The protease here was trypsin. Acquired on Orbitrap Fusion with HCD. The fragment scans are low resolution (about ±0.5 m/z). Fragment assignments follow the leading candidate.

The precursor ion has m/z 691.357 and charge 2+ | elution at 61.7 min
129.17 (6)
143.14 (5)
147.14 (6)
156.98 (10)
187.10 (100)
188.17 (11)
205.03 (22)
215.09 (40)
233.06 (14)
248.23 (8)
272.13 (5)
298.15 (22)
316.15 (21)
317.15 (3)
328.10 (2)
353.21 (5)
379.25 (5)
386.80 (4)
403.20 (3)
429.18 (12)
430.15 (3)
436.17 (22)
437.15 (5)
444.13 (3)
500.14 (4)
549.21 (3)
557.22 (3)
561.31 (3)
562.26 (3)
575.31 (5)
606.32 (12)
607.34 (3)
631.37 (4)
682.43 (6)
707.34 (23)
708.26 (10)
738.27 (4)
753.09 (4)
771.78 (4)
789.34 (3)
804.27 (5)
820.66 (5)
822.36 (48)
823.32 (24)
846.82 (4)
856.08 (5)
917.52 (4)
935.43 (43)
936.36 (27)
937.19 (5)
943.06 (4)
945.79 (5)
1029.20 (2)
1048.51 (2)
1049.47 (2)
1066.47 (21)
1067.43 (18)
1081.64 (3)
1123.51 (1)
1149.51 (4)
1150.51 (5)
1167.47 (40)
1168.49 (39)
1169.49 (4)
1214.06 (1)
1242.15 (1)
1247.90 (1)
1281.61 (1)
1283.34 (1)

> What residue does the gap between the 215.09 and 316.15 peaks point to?
The interval measures 101.06 and matches threonine (T), residue mass 101.05.

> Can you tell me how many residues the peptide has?
It contains 13 residues.

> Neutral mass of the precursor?
Neutral mass = 2 × (m/z − 1.00728) = 1380.699 Da.

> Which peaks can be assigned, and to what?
{"147.14": "y(1) +K", "248.23": "y(2) +T", "379.25": "y(3) +M", "436.17": "y(4) +G", "549.21": "y(5) +I", "606.32": "y(6) +G", "707.34": "y(7) +T", "822.36": "y(8) +D", "935.43": "y(9) +I", "1066.47": "y(10) +M", "1167.47": "y(11) +T", "215.09": "b(2) +TL", "316.15": "b(3) +T", "804.27": "y(8)-H2O", "917.52": "y(9)-H2O", "1048.51": "y(10)-H2O", "1049.47": "y(10)-NH3", "1149.51": "y(11)-H2O", "1150.51": "y(11)-NH3", "298.15": "b(3)-H2O", "429.18": "b(4)-H2O", "187.10": "a(2)", "682.43": "p-H2O(2+)", "437.15": "y(4) iso1", "607.34": "y(6) iso1", "708.26": "y(7) iso1", "823.32": "y(8) iso1", "936.36": "y(9) iso1", "1067.43": "y(10) iso1"}

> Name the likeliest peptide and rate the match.
TLTMIDTGIGMTK
Confidence: 99%
Runners-up: none in contention

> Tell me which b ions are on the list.
b2 and b3.

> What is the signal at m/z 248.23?
Ion: y(2). m/z: 248.23. Corresponds to the last 2 residues (TK), charge 1+.